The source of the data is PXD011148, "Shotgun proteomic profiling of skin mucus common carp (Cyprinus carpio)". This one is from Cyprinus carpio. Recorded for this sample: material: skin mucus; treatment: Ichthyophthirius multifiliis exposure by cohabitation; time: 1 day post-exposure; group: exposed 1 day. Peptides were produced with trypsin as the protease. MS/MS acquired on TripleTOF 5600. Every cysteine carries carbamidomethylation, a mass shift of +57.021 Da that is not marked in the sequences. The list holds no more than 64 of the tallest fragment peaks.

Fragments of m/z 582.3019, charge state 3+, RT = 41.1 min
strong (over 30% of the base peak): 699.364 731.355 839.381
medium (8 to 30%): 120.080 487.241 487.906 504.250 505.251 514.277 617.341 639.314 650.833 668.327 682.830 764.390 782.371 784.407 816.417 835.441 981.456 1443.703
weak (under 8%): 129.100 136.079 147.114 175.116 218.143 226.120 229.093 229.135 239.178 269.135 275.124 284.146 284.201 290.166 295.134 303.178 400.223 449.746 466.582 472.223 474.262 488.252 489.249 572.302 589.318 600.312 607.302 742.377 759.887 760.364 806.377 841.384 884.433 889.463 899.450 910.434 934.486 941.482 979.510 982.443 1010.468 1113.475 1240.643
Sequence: LGLPSSLDRVEGAM[Oxidation]QR
Assignment confidence: good
Close rivals: n/a
Chemical formula: C72H125N23O25S | Cleavages seen: 7 of 15 | Precursor neutral mass: 1743.884 Da
Peak assignments: 175.116 is y1; 303.178 is y2; 806.377 is y7; 639.314 is y11(2+); 682.830 is y12(2+); 731.355 is y13(2+); 487.906 is y13(3+); 816.417 is y15(2+); 284.201 is b3; 742.377 is y7-CH4SO; 650.833 is y12-CH4SO(2+); 1443.703 is y13-H2O; 784.407 is y15-CH4SO(2+)